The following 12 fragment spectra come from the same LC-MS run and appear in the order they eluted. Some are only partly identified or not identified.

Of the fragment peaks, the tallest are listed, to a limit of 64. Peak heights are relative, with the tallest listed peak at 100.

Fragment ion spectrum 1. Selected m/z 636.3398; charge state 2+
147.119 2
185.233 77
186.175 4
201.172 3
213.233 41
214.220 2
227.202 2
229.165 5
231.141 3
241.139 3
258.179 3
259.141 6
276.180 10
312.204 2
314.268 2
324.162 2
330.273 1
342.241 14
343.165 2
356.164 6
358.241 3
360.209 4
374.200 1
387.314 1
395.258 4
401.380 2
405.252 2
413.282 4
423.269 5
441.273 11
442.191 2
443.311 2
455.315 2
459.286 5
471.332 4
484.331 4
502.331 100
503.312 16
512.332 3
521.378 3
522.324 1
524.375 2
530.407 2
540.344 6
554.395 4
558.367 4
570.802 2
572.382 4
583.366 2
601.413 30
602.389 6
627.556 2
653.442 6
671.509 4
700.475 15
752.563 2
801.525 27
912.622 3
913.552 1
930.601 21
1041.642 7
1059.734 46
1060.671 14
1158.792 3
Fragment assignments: 570.802 (y10-H2O++)
Candidate peptides:
1) LVEETVVPEEK	uncertain, 60%

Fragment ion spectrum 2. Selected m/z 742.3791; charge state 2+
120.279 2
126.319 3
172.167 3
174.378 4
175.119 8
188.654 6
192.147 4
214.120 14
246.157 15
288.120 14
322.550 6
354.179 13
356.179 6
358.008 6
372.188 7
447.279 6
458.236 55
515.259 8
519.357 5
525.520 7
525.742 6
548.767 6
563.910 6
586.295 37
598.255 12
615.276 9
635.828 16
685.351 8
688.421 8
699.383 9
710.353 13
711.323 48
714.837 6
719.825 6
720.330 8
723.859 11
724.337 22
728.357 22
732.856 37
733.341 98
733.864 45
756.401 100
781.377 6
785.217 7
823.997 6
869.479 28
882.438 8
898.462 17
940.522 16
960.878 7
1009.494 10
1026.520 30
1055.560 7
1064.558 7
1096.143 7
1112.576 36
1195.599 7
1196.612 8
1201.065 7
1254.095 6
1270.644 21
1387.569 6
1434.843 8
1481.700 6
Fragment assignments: 175.119 (y1 +R), 246.157 (y2 +A), 458.236 (y4 +PD), 586.295 (y5 +Q), 699.383 (y6 +L), 756.401 (y7 +G), 869.479 (y8 +I), 940.522 (y9 +A), 1055.560 (y10 +D), 1112.576 (y11 +G), 1270.644 (y13 +SA), 635.828 (y13++), 214.120 (b2 +VN), 372.188 (b4 +SA), 615.276 (b7 +GDA), 728.357 (b8 +I), 898.462 (b10 +GL), 1026.520 (b11 +Q), 354.179 (b4-H2O), 598.255 (b7-NH3), 710.353 (b8-H2O), 711.323 (b8-NH3), 1009.494 (b11-NH3), 733.864 (prec-NH3++)
Candidate peptides:
1) VNSAGDAIGLQPDAR	secure, 99%
Formula: C61H102N20O23

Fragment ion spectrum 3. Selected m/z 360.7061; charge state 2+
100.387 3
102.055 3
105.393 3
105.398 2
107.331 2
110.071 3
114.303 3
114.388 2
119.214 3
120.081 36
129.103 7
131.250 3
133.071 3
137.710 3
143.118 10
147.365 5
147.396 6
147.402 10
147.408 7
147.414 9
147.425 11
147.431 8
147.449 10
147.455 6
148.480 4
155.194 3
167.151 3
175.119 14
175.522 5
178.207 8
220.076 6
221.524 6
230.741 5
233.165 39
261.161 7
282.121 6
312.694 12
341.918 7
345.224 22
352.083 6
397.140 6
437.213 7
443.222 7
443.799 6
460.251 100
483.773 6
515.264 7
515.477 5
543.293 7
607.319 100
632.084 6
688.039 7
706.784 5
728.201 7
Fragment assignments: 175.119 (y1 +R), 345.224 (y3 +LG), 460.251 (y4 +D), 607.319 (y5 +F), 261.161 (b2 +IF), 443.222 (y4-NH3), 233.165 (a2), 120.081 (F immonium)
Candidate peptides:
1) IFDLGR	probable, 90%
Formula: C33H53N9O9

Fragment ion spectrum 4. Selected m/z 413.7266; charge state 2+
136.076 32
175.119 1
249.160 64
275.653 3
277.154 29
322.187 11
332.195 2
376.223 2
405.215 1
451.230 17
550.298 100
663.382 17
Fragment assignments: 175.119 (y1 +R), 322.187 (y2 +F), 451.230 (y3 +E), 550.298 (y4 +V), 275.653 (y4++), 663.382 (y5 +L), 332.195 (y5++), 277.154 (b2 +YL), 376.223 (b3 +V), 249.160 (a2), 405.215 (prec-NH3++), 136.076 (Y immonium)
Candidate peptides:
1) YLVEFR	secure, 98%
Formula: C40H59N9O10

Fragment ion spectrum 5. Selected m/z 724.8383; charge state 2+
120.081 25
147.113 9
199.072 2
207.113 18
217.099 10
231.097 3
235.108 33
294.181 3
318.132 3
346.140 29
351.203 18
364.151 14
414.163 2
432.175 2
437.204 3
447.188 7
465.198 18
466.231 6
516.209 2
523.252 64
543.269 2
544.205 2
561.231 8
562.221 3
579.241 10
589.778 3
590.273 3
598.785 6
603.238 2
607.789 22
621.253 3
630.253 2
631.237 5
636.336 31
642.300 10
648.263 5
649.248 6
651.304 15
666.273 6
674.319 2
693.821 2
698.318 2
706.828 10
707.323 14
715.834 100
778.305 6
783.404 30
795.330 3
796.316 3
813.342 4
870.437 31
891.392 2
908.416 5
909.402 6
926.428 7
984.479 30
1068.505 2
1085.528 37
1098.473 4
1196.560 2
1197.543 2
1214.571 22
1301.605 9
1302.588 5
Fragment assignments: 147.113 (y1 +K), 294.181 (y2 +F), 351.203 (y3 +G), 466.231 (y4 +D), 523.252 (y5 +G), 636.336 (y6 +I), 783.404 (y7 +F), 870.437 (y8 +S), 984.479 (y9 +N), 1085.528 (y10 +T), 543.269 (y10++), 1214.571 (y11 +E), 607.789 (y11++), 1301.605 (y12 +S), 651.304 (y12++), 235.108 (b2 +FS), 364.151 (b3 +E), 465.198 (b4 +T), 579.241 (b5 +N), 666.273 (b6 +S), 813.342 (b7 +F), 926.428 (b8 +I), 1098.473 (b10 +GD), 1068.505 (y10-NH3), 1196.560 (y11-H2O), 1197.543 (y11-NH3), 598.785 (y11-H2O++), 642.300 (y12-H2O++), 217.099 (b2-H2O), 346.140 (b3-H2O), 447.188 (b4-H2O), 561.231 (b5-H2O), 648.263 (b6-H2O), 649.248 (b6-NH3), 795.330 (b7-H2O), 796.316 (b7-NH3), 908.416 (b8-H2O), 909.402 (b8-NH3), 207.113 (a2), 437.204 (a4), 715.834 (prec-H2O++), 231.097 (internal ET), 318.132 (internal SET), 432.175 (internal SETN), 120.081 (F immonium)
Candidate peptides:
1) FSETNSFIGDGFK	secure, 99%
Formula: C66H93N15O22

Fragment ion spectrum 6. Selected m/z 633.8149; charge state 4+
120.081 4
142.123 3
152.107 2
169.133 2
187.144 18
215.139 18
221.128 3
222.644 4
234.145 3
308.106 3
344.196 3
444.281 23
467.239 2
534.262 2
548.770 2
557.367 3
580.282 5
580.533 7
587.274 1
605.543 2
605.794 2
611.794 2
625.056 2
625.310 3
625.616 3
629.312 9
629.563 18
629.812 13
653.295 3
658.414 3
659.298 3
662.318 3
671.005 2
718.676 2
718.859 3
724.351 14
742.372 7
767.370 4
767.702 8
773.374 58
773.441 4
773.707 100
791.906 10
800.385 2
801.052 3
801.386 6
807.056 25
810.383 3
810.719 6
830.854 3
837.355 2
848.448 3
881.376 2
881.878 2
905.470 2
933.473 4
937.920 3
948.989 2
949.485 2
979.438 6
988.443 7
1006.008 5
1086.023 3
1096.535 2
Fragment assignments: 234.145 (y2 +SK), 444.281 (y4 +PL), 222.644 (y4++), 557.367 (y5 +I), 658.414 (y6 +T), 773.441 (y7 +D), 933.473 (y8 +C[+57.0215]), 467.239 (y8++), 1096.535 (y9 +Y), 548.770 (y9++), 742.372 (y12++ +HHI), 791.906 (y13++ +V), 848.448 (y14++ +I), 905.470 (y15++ +N), 948.989 (y16++ +S), 1006.008 (y17++ +N), 671.005 (y17+++), 1086.023 (y18++ +C[+57.0215]), 724.351 (y18+++), 773.374 (y19+++ +F), 580.282 (y19++++), 807.056 (y20+++ +T), 605.543 (y20++++), 215.139 (b2 +LT), 837.355 (b7), 662.318 (b11++), 718.859 (b12++ +I), 800.385 (b13++ +Y), 587.274 (b14+++ +C[+57.0215]), 937.920 (b15++ +D), 625.616 (b15+++), 988.443 (b16++ +T), 659.298 (b16+++), 344.196 (b3-H2O), 979.438 (b16-H2O++), 187.144 (a2), 629.312 (prec-H2O++++), 629.563 (prec-NH3++++), 308.106 (internal FC[+57.0215]), 120.081 (F immonium), 580.533 (y19++++ M+1), 605.794 (y20++++ M+1), 629.812 (prec-NH3++++ M+1), 773.707 (y19+++ M+1), 949.485 (y16++ M+1)
Candidate peptides:
1) LTFC[+57.0215]NSNIVHHIYC[+57.0215]DTIPLSK	secure, 99%
Formula: C112H174N30O33S2

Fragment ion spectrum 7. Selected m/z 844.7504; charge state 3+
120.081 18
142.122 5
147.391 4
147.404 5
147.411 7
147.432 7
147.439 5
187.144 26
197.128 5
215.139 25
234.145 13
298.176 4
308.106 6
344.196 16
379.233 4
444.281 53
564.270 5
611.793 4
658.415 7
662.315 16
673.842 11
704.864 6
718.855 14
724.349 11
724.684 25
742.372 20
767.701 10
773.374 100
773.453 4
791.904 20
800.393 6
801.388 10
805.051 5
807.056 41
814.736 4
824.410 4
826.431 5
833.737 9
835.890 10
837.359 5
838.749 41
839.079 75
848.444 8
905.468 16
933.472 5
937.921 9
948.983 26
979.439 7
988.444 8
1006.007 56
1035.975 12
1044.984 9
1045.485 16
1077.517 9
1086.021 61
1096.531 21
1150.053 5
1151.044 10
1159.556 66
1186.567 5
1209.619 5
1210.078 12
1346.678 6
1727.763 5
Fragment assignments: 234.145 (y2 +SK), 444.281 (y4 +PL), 658.415 (y6 +TI), 933.472 (y8 +C[+57.0215]D), 1096.531 (y9 +Y), 1209.619 (y10 +I), 1346.678 (y11 +H), 673.842 (y11++), 742.372 (y12++ +H), 791.904 (y13++ +V), 848.444 (y14++ +I), 905.468 (y15++ +N), 948.983 (y16++ +S), 1006.007 (y17++ +N), 1086.021 (y18++ +C[+57.0215]), 724.349 (y18+++), 1159.556 (y19++ +F), 773.374 (y19+++), 1210.078 (y20++ +T), 807.056 (y20+++), 215.139 (b2 +LT), 837.359 (b7), 1186.567 (b10 +IVH), 662.315 (b11++ +H), 718.855 (b12++ +I), 800.393 (b13++ +Y), 937.921 (b15++ +C[+57.0215]D), 988.444 (b16++ +T), 1044.984 (b17++ +I), 1150.053 (b19++ +PL), 1077.517 (y18-NH3++), 1151.044 (y19-NH3++), 197.128 (b2-H2O), 344.196 (b3-H2O), 979.439 (b16-H2O++), 1035.975 (b17-H2O++), 187.144 (a2), 838.749 (prec-H2O+++), 839.079 (prec-NH3+++), 298.176 (internal PLS), 308.106 (internal FC[+57.0215]), 120.081 (F immonium), 724.684 (y18+++ M+1), 1045.485 (b17++ M+1)
Candidate peptides:
1) LTFC[+57.0215]NSNIVHHIYC[+57.0215]DTIPLSK	secure, 99%
Formula: C112H174N30O33S2

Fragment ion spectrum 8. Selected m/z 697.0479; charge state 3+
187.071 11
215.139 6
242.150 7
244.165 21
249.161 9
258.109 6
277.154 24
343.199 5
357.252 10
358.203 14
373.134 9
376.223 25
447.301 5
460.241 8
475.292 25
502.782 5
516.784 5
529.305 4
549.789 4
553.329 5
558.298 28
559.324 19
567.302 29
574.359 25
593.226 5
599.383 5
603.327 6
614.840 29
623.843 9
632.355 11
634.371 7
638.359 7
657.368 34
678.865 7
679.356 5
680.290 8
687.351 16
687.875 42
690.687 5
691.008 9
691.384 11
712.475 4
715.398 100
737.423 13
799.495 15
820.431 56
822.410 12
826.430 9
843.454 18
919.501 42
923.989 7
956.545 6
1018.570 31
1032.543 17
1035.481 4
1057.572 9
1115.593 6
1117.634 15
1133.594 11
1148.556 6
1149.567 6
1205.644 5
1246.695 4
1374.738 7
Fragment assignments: 715.398 (y7), 358.203 (y7++), 843.454 (y8 +Q), 956.545 (y9 +L), 1057.572 (y10 +T), 529.305 (y10++), 634.371 (y12++ +PI), 822.410 (b7), 460.241 (b8++ +P), 1032.543 (b9 +I), 516.784 (b9++), 1133.594 (b10 +T), 567.302 (b10++), 1246.695 (b11 +L), 623.843 (b11++), 1374.738 (b12 +Q), 687.875 (b12++), 826.430 (y8-NH3), 1115.593 (b10-H2O), 558.298 (b10-H2O++), 614.840 (b11-H2O++), 678.865 (b12-H2O++), 679.356 (b12-NH3++), 691.384 (prec-NH3+++), 215.139 (internal IT), 242.150 (internal LQ), 258.109 (internal QE), 343.199 (internal TLQ)
Candidate peptides:
1) NQEIHLSPITLQPALSEAK	probable, 90%
Formula: C92H153N25O30

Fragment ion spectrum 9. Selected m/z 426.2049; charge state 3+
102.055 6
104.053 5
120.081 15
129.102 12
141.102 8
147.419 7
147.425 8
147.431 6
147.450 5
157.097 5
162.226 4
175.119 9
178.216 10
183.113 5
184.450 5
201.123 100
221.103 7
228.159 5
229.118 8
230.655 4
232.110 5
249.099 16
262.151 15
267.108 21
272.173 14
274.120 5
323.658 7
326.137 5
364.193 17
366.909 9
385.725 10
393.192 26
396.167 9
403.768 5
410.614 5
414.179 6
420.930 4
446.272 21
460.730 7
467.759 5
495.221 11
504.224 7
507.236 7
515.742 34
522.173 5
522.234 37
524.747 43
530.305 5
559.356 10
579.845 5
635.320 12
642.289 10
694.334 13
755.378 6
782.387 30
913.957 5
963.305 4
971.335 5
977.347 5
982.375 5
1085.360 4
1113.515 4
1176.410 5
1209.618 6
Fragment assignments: 175.119 (y1 +R), 262.151 (y2 +S), 393.192 (y3 +M), 522.234 (y4 +E), 635.320 (y5 +L), 782.387 (y6 +F), 524.747 (y8++ +EH), 229.118 (b2 +DI), 495.221 (b4 +EH), 642.289 (b5 +F), 755.378 (b6 +L), 504.224 (y4-H2O), 515.742 (y8-H2O++), 201.123 (a2), 249.099 (internal EH-H2O), 267.108 (internal EH), 396.167 (internal EHF-H2O), 414.179 (internal EHF), 102.055 (E immonium), 104.053 (M immonium), 120.081 (F immonium)
Candidate peptides:
1) DIEHFLEMSR	secure, 99%
Formula: C55H85N15O18S

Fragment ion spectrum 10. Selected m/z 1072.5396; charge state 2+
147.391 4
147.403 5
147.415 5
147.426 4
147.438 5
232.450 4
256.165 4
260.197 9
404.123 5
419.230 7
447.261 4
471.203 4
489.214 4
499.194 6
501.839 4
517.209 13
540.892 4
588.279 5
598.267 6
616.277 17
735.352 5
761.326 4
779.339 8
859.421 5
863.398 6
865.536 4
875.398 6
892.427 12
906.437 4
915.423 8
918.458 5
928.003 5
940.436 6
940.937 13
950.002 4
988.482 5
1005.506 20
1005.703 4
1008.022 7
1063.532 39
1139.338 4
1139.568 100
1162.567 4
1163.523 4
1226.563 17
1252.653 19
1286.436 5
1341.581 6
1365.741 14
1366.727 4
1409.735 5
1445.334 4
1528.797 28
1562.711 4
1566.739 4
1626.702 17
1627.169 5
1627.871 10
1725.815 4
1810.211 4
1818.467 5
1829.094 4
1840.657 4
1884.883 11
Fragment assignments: 260.197 (y2 +LK), 735.352 (y7), 1139.568 (y11), 1252.653 (y12 +I), 1365.741 (y13 +L), 1528.797 (y14 +Y), 1627.871 (y15 +V), 928.003 (y17++ +NL), 1008.022 (y18++ +C[+57.0215]), 404.123 (b3 +EC[+57.0215]N), 517.209 (b4 +L), 616.277 (b5 +V), 779.339 (b6 +Y), 892.427 (b7 +L), 1005.506 (b8 +I), 1409.735 (b12), 1884.883 (b17), 499.194 (b4-H2O), 598.267 (b5-H2O), 761.326 (b6-H2O), 875.398 (b7-NH3), 988.482 (b8-NH3), 489.214 (a4), 588.279 (a5), 1063.532 (prec-H2O++)
Candidate peptides:
1) EC[+57.0215]NLVYLIPHAVGSSEDLK	secure, 99%
Formula: C94H150N24O31S

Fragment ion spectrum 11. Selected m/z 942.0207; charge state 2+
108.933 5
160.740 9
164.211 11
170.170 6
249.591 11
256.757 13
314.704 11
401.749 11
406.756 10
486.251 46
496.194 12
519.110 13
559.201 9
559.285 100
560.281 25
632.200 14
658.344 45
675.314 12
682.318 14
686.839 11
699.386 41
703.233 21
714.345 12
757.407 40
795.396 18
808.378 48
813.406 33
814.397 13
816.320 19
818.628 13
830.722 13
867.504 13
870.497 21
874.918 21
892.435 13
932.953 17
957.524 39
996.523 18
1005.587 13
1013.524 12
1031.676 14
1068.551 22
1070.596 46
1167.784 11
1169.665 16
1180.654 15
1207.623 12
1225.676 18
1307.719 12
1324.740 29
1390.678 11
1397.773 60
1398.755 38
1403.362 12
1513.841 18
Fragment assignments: 559.285 (y5), 658.344 (y6 +V), 757.407 (y7 +V), 870.497 (y8 +L), 957.524 (y9 +S), 1070.596 (y10 +L), 1169.665 (y11 +V), 1397.773 (y13 +PM), 699.386 (y13++), 486.251 (b5), 714.345 (b7 +PM), 813.406 (b8 +V), 1013.524 (b10 +LS), 1225.676 (b12 +LV), 1324.740 (b13 +V), 795.396 (b8-H2O)
Candidate peptides:
1) ISVADPMVLSLVVPSAER	probable, 90%
Formula: C83H143N21O26S

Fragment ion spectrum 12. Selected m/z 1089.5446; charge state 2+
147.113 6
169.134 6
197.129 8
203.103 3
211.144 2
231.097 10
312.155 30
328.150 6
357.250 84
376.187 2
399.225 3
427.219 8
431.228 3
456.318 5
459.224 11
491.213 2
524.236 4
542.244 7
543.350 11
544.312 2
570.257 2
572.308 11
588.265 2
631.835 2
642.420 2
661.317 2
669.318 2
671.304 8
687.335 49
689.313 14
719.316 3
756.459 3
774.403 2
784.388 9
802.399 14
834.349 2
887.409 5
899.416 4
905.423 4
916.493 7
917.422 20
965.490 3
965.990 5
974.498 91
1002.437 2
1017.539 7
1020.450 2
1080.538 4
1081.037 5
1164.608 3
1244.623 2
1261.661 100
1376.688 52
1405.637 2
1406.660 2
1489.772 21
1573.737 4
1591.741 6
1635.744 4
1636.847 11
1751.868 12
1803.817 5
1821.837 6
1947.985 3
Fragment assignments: 147.113 (y1 +K), 357.250 (y3 +PI), 456.318 (y4 +V), 543.350 (y5 +S), 642.420 (y6 +V), 756.459 (y7 +N), 916.493 (y8 +C[+57.0215]), 1017.539 (y9 +T), 1164.608 (y10 +F), 1261.661 (y11 +P), 1376.688 (y12 +D), 1489.772 (y13 +L), 1636.847 (y14 +F), 1751.868 (y15 +D), 1947.985 (y17 +PV), 974.498 (y17++), 231.097 (b2 +TE), 328.150 (b3 +P), 427.219 (b4 +V), 542.244 (b5 +D), 689.313 (b6 +F), 802.399 (b7 +L), 917.422 (b8 +D), 1635.744 (b14), 1821.837 (b16 +SV), 965.490 (y17-H2O++), 965.990 (y17-NH3++), 524.236 (b5-H2O), 671.304 (b6-H2O), 784.388 (b7-H2O), 899.416 (b8-H2O), 1803.817 (b16-H2O), 203.103 (a2), 399.225 (a4), 661.317 (a6), 774.403 (a7), 1080.538 (prec-H2O++), 1081.037 (prec-NH3++), 169.134 (internal PV-CO), 197.129 (internal PV), 211.144 (internal PI), 312.155 (internal PVD), 376.187 (internal DFL), 459.224 (internal PVDF), 491.213 (internal DFLD), 572.308 (internal PVDFL), 687.335 (internal PVDFLD), 719.316 (internal PFTC[+57.0215]NV)
Candidate peptides:
1) TEPVDFLDPFTC[+57.0215]NVSVPIK	secure, 99%
Formula: C99H152N22O31S

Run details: Tandem mass spectra were obtained by HCD. Origin: chemical peptide synthesis.